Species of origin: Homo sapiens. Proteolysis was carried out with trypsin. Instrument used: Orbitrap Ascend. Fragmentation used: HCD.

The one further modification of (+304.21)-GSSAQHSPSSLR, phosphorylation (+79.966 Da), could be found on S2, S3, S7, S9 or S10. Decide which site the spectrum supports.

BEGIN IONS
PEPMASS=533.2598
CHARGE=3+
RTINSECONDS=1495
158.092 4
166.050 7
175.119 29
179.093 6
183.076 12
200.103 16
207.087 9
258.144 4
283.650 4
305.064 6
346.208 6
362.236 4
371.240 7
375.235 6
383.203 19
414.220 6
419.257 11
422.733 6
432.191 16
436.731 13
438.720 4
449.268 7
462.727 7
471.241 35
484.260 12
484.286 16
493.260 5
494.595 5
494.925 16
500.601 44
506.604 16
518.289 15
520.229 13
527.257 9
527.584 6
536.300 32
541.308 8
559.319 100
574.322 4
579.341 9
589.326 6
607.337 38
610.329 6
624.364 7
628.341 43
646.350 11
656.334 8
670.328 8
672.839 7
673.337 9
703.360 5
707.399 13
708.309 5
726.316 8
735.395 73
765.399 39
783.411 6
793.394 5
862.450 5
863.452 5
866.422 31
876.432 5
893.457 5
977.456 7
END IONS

b7^2 at 520.229 and y5 at 559.319: consistent with S7, not with S9. The modification must be on S7, not on S10, to fit y3 at 375.235, b7^2 at 520.229 and y5 at 559.319. The ion evidence from b3 at 536.300, b4 at 607.337 and b5 at 735.395 matches a modified S7 and not a modification on S3. S7 is the site: (+304.21)-GSSAQHS(+79.97)PSSLR.

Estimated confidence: 0.99
Annotated peaks: 158.092 is y1-NH3 | 175.119 is y1 | 200.103 is internal-AQ | 305.064 is internal-HS(+79.97) | 362.236 is b1 | 375.235 is y3 | 383.203 is y7-H3PO4^2 | 432.191 is y7^2 | 436.731 is b6^2 | 449.268 is b2 | 471.241 is b7-H3PO4^2 | 500.601 is p-H3PO4^3 | 518.289 is b3-H2O | 520.229 is b7^2 | 527.257 is p-H2O^3 | 527.584 is p-NH3^3 | 536.300 is b3 | 541.308 is y5-H2O | 559.319 is y5 | 579.341 is a4 | 589.326 is b4-H2O | 607.337 is b4 | 628.341 is y6-H3PO4 | 707.399 is a5 | 708.309 is y6-H2O | 726.316 is y6 | 735.395 is b5 | 765.399 is y7-H3PO4 | 893.457 is y8-H3PO4